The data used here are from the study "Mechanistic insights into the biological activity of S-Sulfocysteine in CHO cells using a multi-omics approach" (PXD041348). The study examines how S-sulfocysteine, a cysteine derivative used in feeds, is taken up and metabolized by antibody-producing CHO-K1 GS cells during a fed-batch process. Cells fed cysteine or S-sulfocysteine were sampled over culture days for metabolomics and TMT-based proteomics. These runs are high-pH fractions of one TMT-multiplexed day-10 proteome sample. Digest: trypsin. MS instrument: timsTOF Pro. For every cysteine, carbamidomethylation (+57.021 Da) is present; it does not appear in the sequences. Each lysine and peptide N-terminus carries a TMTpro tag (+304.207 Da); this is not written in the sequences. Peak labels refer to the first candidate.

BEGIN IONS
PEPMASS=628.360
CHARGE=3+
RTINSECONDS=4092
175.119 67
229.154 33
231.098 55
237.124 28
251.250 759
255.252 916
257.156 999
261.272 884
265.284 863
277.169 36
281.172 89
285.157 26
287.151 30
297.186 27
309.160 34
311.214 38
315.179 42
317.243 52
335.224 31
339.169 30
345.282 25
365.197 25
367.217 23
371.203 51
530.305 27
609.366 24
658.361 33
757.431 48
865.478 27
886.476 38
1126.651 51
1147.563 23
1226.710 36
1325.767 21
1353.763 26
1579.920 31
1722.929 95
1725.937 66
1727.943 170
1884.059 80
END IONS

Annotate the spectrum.
y1+ (175.119) | y5+ (530.305) | y6+ (658.361) | y7+ (757.431) | y8+ (886.476) | b4+ (1126.651) | b6+ (1353.763) | y3-NH3+ (371.203) | a6+ (1325.767) | int. ANV (285.157)

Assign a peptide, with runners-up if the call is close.
1) KMEEVQAANVR (high)

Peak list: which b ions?
b4 and b6.

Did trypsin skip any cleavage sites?
Uncut after K1; total 1.